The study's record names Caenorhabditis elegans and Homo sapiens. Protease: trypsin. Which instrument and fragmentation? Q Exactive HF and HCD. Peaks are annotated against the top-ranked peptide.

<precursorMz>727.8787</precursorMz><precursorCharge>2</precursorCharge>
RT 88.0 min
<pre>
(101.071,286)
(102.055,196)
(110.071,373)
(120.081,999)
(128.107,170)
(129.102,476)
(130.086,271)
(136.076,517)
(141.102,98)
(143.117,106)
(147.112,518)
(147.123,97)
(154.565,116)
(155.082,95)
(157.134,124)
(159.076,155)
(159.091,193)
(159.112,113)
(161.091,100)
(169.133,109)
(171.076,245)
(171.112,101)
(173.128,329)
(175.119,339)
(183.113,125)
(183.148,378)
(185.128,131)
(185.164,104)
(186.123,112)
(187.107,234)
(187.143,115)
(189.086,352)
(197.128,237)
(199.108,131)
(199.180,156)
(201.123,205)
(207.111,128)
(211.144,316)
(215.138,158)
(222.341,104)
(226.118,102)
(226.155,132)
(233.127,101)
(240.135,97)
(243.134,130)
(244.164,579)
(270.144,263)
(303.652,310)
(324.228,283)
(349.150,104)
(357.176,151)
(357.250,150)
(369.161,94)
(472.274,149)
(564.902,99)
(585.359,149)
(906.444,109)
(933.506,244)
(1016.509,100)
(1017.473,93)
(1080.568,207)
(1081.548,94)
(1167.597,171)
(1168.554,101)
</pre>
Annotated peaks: 147.112 (y1 +K) | 244.164 (y2 +P) | 357.250 (y3 +L) | 472.274 (y4 +D) | 585.359 (y5 +L) | 933.506 (y8 +GYQ) | 1080.568 (y9 +F) | 1167.597 (y10 +S) | 189.086 (b2 +TS) | 129.102 (y1-18) | 130.086 (y1-17) | 226.155 (y2-18) | 171.076 (b2-18) | 270.144 (b3-18) | 357.176 (b4-18) | 161.091 (a2) | 349.150 (internal GYQ) | 101.071 (immonium Q) | 120.081 (immonium F) | 136.076 (immonium Y)
Best match: TSVSFGYQLDLPK (prob. 99%)
Calculated mass: 1453.7453 Da; Precursor mass error: -1.7 ppm; Share of listed intensity explained: 46%; Cleavages seen: 9 of 12; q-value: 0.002; Specificity: one end was not made by the enzyme; Stretches of unproven order: T1-S2, G6-Q8